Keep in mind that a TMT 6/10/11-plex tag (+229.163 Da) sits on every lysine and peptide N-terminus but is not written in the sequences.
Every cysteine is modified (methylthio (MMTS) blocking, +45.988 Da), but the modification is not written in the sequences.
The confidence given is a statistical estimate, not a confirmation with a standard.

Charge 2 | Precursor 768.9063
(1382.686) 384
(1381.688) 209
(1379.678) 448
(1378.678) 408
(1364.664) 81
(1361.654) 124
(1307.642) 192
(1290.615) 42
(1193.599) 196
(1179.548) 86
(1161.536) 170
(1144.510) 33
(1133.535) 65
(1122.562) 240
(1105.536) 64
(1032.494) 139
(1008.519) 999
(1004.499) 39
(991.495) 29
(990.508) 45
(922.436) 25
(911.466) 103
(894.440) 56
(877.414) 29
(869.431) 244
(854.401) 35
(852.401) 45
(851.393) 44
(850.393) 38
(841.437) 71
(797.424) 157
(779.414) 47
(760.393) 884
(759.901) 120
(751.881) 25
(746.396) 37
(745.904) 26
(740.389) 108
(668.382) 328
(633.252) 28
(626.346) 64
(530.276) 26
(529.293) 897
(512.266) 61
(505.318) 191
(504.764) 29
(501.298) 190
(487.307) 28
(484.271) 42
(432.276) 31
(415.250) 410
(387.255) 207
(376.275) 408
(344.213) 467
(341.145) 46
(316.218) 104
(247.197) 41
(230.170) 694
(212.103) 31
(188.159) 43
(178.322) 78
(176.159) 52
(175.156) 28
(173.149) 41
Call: NANPNEYEK
Match probability: 0.99
Mods: only the fixed ones
Formula: C61[13C]8H107N15[15N]2O22
Calculated mass: 1535.7986 Da
Precursor error: -0.3 ppm
Bonds covered: 8 of 8
Protein match: Myosin-binding protein C, slow-type (Mybpc1, A0A571BEN1)
Measured neutral mass: 1535.798 Da
Order not shown by the fragments: none
Identified fragments: 212.103 [int. NP] | 230.170 [cleaved tag] | 316.218 [a(1)] | 341.145 [int. PNE] | 344.213 [b(1)] | 376.275 [y(1)] | 387.255 [a(2)] | 415.250 [b(2)] | 487.307 [y(2)-H2O] | 501.298 [a(3)] | 504.764 [y(6)++] | 505.318 [y(2)] | 512.266 [b(3)-NH3] | 529.293 [b(3)] | 626.346 [b(4)] | 633.252 [int. PNEYE] | 668.382 [y(3)] | 740.389 [b(5)] | 759.901 [p-H2O++] | 760.393 [p-NH3++] | 779.414 [y(4)-H2O] | 797.424 [y(4)] | 841.437 [a(6)] | 852.401 [b(6)-NH3] | 869.431 [b(6)] | 894.440 [y(5)-NH3] | 911.466 [y(5)] | 990.508 [y(6)-H2O] | 991.495 [y(6)-NH3] | 1004.499 [a(7)] | 1008.519 [y(6)] | 1032.494 [b(7)] | 1105.536 [y(7)-NH3] | 1122.562 [y(7)] | 1133.535 [a(8)] | 1144.510 [b(8)-NH3] | 1161.536 [b(8)] | 1193.599 [y(8)]

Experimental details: organism=Mus musculus. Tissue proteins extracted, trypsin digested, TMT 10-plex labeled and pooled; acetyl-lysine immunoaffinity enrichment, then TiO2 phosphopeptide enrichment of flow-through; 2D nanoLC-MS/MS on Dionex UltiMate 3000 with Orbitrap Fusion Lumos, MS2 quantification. Recorded for this sample: strain: C57BL/6J; material: quadriceps muscle; extract: TiO2 phosphopeptide enrichment (acetyl-lysine flow-through); sex: female; mixed groups: young, aged, aged + Corylin, pooled reference. enzyme=trypsin. Mass spectrometer used: Orbitrap Fusion Lumos.